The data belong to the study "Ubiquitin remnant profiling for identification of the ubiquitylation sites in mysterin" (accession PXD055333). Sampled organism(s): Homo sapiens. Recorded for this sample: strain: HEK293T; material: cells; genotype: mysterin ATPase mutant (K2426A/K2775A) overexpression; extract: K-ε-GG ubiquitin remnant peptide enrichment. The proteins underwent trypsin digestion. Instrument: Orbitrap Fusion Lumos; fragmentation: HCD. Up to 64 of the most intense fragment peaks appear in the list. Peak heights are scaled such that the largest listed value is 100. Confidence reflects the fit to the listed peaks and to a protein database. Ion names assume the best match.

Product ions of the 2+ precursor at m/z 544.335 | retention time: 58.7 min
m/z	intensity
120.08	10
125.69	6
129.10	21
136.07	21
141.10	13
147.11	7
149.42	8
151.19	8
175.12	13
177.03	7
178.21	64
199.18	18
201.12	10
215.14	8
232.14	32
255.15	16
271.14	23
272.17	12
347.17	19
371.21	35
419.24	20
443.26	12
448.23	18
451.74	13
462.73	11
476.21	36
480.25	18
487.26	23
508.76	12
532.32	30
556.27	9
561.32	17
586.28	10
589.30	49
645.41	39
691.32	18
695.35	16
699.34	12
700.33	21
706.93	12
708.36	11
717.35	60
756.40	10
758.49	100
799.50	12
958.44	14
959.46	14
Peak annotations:
imm. F: 120.08
y1: 175.12
y2-NH3: 255.15
y2: 272.17
y3: 419.24
b3: 443.26
y4: 532.32
y5: 645.41
y6: 758.49
First choice: SK[GG]LILFPR (prob. 99%)
Modified residues: a diglycine remnant of ubiquitin on K2; Theoretical neutral mass: 1086.6550 Da; Explained intensity: 26%; Source protein: Large ribosomal subunit protein eL13 (RPL13, P26373); Protein positions: 122-129; Protein's organism: Homo sapiens; Neutral mass: 1086.655 Da; Order not fixed by the main ion series: S1-K2